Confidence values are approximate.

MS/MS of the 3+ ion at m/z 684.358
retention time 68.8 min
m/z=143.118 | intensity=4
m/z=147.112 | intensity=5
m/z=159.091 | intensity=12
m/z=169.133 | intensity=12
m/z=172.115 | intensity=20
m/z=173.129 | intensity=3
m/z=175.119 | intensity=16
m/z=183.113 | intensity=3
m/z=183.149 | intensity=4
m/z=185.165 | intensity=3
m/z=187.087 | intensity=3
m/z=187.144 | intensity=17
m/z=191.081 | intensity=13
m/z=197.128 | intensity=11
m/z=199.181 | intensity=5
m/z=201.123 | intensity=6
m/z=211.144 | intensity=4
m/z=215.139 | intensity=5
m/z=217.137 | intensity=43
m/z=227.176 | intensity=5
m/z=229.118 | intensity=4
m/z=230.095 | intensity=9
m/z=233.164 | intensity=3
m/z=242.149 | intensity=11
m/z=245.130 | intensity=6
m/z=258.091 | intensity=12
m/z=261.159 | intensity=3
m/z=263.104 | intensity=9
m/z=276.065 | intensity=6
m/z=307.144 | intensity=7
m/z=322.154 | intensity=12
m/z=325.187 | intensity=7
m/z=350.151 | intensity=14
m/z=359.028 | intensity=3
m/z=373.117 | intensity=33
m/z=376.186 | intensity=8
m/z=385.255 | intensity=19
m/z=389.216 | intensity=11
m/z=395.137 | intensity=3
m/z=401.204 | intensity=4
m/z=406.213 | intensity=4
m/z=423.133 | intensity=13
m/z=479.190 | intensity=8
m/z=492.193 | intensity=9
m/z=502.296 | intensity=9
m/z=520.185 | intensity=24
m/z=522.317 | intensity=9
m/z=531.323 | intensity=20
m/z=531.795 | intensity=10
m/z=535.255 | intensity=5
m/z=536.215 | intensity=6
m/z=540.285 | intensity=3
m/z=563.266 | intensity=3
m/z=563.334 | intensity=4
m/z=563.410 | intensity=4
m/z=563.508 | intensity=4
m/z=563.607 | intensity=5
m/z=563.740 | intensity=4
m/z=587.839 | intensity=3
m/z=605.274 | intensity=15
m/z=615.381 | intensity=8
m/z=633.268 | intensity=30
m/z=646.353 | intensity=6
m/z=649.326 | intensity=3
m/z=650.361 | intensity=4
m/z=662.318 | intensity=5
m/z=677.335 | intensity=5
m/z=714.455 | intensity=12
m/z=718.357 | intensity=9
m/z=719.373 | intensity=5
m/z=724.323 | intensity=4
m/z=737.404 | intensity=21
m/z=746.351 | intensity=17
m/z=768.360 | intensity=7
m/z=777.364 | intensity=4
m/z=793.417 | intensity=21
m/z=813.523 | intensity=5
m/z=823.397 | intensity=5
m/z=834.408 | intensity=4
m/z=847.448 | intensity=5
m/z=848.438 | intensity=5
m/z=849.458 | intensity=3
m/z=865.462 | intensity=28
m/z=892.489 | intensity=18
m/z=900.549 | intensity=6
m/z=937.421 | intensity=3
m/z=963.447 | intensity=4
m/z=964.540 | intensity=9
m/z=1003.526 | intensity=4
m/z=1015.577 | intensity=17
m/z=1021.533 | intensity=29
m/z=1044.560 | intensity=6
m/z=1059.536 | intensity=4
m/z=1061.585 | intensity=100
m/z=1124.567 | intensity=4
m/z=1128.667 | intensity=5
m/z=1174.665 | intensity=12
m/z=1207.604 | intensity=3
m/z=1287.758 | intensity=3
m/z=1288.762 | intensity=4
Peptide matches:
- MIPC[+57.0215]DFLIPVQSQHPIR: 99%
Theoretical neutral mass: 2050.0492 Da
Explained intensity: 44%
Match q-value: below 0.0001
Observed mass: 2050.052 Da
Fragment ions: 175.12 y1; 217.14 a2; 245.13 b2; 325.19 internal PVQ; 373.12 internal PC[+57.0215]D; 376.19 internal DFL; 385.26 y3; 423.13 internal C[+57.0215]DF; 520.19 internal PC[+57.0215]DF; 522.32 y4; 536.22 internal C[+57.0215]DFL; 587.84 y10^2; 633.27 internal PC[+57.0215]DFL; 677.34 internal PVQSQH; 737.40 y6; 746.35 internal PC[+57.0215]DFLI; 847.45 y7-H2O; 848.44 y7-NH3; 865.46 y7; 964.54 y8; 1044.56 y9-NH3; 1061.59 y9; 1174.67 y10; 1287.76 y11; 1288.76 y11 iso1

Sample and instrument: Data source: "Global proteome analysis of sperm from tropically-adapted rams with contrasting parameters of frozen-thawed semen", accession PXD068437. Source organism: Ovis aries. Recorded for this sample: strain: hair sheep. Protease for the digest: trypsin. The mass spectrometer used for acquisition was Q Exactive Plus.